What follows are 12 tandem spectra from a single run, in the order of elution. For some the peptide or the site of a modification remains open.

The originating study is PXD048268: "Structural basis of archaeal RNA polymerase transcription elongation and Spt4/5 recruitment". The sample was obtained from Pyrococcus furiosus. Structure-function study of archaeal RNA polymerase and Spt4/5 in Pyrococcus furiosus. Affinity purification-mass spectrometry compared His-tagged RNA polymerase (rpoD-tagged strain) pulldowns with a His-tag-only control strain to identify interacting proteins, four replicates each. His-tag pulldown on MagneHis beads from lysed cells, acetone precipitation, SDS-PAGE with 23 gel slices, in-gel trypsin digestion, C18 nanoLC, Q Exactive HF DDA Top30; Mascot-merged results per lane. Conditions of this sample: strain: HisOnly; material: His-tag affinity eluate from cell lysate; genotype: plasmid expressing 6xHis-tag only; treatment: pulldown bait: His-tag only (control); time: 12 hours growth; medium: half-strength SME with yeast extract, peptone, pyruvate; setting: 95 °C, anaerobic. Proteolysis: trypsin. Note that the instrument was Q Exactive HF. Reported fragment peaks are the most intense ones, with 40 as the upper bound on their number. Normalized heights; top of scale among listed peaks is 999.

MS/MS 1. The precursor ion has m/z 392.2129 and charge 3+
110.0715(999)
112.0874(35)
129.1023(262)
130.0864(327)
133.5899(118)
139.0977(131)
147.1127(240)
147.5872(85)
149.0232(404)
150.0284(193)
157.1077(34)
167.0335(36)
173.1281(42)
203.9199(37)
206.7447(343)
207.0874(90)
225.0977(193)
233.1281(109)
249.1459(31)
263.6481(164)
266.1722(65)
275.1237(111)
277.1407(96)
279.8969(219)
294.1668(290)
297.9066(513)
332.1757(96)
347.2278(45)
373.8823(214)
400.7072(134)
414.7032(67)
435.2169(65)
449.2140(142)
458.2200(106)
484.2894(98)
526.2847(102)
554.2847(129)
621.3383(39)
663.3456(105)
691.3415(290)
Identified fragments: 110.0715 immonium H, 112.0874 immonium R-17, 129.1023 y1-18, 130.0864 y1-17, 147.1127 y1, 147.5872 b2(2+), 207.0874 internal HS-18, 225.0977 internal HS, 266.1722 a2, 275.1237 internal HH, 277.1407 b2-17, 294.1668 b2, 347.2278 y3, 414.7032 b6(2+), 449.2140 b7-18(2+), 458.2200 b7(2+), 484.2894 y4, 526.2847 a4, 554.2847 b4, 663.3456 a5, 691.3415 b5
Peptide: RHPYHHSIK
How sure: confident
Error: +1.1 ppm
Observed mass: 1173.617 Da
Stretches of unproven order: R1-H2, P3-Y4

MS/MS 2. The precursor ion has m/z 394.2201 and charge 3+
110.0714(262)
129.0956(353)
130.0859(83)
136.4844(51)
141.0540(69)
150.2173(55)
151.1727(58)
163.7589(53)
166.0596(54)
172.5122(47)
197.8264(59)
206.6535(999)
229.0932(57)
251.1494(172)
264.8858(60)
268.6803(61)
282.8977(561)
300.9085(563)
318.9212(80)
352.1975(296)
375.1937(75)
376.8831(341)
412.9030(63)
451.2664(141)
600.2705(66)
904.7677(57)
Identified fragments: 110.0714 immonium H, 130.0859 y1-17, 352.1975 b3, 375.1937 y3, 451.2664 b4, 600.2705 y5-17
Peptide: TLHVIQNNNK
How sure: leaning
Observed mass: 1179.638 Da

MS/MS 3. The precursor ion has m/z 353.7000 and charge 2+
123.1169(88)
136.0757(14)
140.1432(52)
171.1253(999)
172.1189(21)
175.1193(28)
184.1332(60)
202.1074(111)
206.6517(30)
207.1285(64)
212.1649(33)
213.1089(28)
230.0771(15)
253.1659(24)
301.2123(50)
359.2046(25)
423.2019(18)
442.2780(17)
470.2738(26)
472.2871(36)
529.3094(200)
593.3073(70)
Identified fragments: no ion series assigned
Peptide: no peptide assigned
Observed mass: 705.385 Da

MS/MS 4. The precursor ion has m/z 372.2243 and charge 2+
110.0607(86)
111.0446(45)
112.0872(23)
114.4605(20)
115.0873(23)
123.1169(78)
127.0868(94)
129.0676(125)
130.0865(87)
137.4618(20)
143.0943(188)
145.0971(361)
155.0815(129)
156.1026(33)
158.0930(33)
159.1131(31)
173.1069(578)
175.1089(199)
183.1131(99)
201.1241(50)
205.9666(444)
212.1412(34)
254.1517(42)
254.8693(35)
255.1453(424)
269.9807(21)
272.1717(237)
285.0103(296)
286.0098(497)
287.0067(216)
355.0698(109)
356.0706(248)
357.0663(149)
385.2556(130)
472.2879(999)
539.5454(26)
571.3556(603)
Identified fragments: no ion series assigned
Peptide: unassigned
Observed mass: 742.434 Da

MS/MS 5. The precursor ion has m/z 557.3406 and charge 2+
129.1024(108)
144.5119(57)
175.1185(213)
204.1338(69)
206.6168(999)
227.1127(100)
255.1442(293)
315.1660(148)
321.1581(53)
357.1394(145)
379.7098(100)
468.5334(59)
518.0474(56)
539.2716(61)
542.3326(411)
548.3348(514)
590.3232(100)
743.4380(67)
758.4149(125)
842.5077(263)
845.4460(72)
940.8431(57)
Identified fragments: no ion series assigned
Peptide: no peptide assigned
Observed mass: 1112.667 Da

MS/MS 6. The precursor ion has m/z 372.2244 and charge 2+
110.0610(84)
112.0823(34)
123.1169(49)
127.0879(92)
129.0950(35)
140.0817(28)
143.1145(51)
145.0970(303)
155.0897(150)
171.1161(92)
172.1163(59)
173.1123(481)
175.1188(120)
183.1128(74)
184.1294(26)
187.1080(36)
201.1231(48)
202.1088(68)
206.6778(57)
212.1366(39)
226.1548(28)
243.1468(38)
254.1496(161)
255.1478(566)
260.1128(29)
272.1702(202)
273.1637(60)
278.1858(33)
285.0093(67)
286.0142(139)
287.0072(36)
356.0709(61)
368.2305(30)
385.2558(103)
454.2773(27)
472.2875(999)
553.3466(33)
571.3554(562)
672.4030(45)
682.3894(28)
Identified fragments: no ion series assigned
Peptide: unidentified
Observed mass: 742.434 Da

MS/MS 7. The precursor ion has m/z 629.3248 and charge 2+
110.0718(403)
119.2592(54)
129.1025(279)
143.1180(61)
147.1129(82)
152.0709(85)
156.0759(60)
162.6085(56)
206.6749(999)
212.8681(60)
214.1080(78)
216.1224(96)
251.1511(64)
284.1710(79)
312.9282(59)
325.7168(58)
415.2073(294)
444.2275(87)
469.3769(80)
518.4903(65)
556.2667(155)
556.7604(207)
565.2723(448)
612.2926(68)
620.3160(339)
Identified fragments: no ion series assigned
Peptide: not identified
Observed mass: 1256.635 Da

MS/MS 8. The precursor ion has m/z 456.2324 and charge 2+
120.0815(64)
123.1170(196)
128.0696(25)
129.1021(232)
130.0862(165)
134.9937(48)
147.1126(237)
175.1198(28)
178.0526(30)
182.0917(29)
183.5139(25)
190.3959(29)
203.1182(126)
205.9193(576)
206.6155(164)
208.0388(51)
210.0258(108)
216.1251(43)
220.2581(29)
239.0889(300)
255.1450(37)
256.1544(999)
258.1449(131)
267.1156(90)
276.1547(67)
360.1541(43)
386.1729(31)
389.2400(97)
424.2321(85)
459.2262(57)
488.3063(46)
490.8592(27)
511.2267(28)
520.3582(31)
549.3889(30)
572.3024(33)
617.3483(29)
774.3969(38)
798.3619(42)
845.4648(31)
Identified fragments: 120.0815 immonium F, 129.1021 y1-18, 130.0862 y1-17, 147.1126 y1, 258.1449 y2-18, 267.1156 a2, 276.1547 y2, 360.1541 b3-64, 389.2400 y3, 424.2321 parent-64(2+), 459.2262 b4-64, 488.3063 y4, 572.3024 b5-64, 617.3483 y5
Peptide: M(ox)FEVLEK
How sure: fairly confident
Error: +3.6 ppm
Observed mass: 910.450 Da
Stretches of unproven order: M1-F2

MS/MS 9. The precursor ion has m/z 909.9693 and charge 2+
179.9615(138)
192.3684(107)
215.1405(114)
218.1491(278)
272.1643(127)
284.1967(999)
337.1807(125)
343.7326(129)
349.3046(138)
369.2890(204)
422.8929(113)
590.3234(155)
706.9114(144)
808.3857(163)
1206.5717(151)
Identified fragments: 215.1405 internal IT, 218.1491 y2, 284.1967 b3, 808.3857 y8, 1206.5717 y14
Peptide: IGIITDGGGAGVM(ox)ASDAVAK
How sure: fairly confident
Error: +2.6 ppm
Observed mass: 1817.924 Da
Stretches of unproven order: I1-I3, I4-D6, G7-V12, M13-V18, A19-K20

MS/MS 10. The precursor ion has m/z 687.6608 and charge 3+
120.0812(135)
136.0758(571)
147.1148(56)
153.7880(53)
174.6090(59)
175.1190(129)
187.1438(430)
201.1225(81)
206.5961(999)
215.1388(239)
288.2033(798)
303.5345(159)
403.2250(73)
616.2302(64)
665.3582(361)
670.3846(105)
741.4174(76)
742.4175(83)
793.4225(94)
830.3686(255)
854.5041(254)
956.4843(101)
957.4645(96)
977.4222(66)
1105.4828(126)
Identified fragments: no ion series assigned
Peptide: unknown
Observed mass: 2059.961 Da

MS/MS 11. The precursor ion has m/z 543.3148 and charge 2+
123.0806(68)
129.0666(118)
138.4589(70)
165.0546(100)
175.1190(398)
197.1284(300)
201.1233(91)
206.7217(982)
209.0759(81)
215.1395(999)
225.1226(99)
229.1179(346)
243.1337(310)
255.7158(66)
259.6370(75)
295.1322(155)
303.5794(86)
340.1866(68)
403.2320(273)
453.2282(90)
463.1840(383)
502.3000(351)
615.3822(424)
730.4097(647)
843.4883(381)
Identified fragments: 175.1190 y1, 215.1395 a2, 225.1226 b2-18, 243.1337 b2, 730.4097 y6, 843.4883 y7
Peptide: EILLLEEAR
How sure: tentative
Observed mass: 1084.615 Da

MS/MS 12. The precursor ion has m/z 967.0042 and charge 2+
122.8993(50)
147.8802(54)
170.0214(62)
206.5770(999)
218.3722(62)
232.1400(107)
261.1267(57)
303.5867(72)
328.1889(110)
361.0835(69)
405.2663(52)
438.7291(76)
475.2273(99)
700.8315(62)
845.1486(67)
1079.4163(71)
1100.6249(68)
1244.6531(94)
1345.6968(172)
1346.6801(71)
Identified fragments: 232.1400 y2, 328.1889 b3, 475.2273 b4, 1100.6249 y10, 1244.6531 y12, 1345.6968 y13
Peptide: VDIM(ox)ITSGSQQALDLIGR
How sure: fairly confident
Error: -2.5 ppm
Observed mass: 1931.994 Da
Stretches of unproven order: V1-I3, S7-G8, S9-I16, G17-R18